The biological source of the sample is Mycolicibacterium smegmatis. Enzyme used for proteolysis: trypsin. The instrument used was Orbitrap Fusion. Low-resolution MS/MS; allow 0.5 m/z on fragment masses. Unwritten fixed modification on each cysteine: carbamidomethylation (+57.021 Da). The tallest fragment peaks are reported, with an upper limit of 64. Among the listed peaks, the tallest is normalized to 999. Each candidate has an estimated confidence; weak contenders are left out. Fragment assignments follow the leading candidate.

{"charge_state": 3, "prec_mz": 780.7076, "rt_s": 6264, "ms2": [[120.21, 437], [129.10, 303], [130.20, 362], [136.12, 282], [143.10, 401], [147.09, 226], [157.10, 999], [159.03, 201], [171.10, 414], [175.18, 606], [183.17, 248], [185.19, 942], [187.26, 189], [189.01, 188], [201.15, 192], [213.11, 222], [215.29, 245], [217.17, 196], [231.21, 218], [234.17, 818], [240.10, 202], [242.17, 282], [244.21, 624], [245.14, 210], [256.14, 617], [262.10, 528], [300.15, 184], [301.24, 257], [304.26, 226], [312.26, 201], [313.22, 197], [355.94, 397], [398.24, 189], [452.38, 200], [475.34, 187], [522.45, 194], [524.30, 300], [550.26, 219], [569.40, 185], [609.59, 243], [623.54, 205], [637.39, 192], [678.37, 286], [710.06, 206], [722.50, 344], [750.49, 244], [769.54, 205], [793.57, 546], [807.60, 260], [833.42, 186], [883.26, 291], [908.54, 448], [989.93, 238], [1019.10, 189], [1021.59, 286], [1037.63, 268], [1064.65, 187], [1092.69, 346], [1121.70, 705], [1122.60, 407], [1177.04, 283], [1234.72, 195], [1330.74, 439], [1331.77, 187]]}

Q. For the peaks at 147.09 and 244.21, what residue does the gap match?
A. The spacing of 97.12 matches proline (P), whose residue mass is 97.05.

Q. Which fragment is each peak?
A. 147.09 y1, 244.21 y2, 522.45 y4, 793.57 y6, 1330.74 y11, 722.50 y12²⁺, 989.93 y16²⁺, 262.10 b2, 129.10 y1-H2O, 1021.59 y8-H2O, 234.17 a2, 569.40 a5, 637.39 y5 or y10²⁺, 120.21 imm(F), 136.12 imm(Y), 159.03 imm(W), 1331.77 y11+i

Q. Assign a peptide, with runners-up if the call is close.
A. {"NFTSFNWIGFSVFRDDYPK": 0.99}